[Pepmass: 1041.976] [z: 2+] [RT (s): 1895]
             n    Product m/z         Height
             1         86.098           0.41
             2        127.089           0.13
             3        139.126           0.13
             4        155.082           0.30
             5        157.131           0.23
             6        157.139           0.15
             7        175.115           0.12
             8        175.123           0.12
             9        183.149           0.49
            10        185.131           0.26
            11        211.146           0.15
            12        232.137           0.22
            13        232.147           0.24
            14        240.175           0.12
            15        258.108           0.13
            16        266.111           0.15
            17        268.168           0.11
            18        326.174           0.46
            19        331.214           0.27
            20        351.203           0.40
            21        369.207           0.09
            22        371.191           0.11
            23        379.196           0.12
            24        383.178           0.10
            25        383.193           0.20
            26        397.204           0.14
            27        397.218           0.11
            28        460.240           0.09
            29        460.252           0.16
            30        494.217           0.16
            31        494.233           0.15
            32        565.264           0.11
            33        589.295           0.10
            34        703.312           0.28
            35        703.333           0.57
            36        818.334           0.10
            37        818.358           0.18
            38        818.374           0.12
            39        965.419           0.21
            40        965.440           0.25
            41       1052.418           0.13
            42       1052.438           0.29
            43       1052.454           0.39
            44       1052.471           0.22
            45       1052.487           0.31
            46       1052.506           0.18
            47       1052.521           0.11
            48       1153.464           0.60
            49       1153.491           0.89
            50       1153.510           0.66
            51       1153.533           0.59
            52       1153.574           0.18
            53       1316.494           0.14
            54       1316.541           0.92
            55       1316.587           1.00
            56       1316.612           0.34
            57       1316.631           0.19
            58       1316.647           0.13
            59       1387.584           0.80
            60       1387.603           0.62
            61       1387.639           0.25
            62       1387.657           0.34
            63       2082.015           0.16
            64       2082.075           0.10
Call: LAEGPIDAYTSFDNEEVGR
Match confidence: 0.99
Molecular formula: C90H135N23O34
Calculated monoisotopic mass: 2081.9542 Da
Cleavages seen: 13 of 18
Order not fixed by the main ion series: L1-A2, E3-G4, P5-D7, G18-R19
Assignments: 86.098 imm L/I; 157.131 a2; 185.131 b2; 232.137 y2; 258.108 int(AEG); 268.168 int(GPI); 326.174 int(PID); 331.214 y3; 371.191 b4; 383.193 int(GPID); 460.252 y4; 589.295 y5; 703.333 y6; 818.358 y7; 965.440 y8; 1052.471 y9; 1153.510 y10; 1316.587 y11; 1387.603 y12

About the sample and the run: This sample is of Streptomyces globisporus origin. Conditions of this sample: material: mycelium; setting: rhizosphere isolate of wild medicinal plants; medium: ISP-4 broth; time: 3 days growth; extract: intracellular proteins, tryptic digest. The digesting enzyme was trypsin. Recorded on TripleTOF 5600.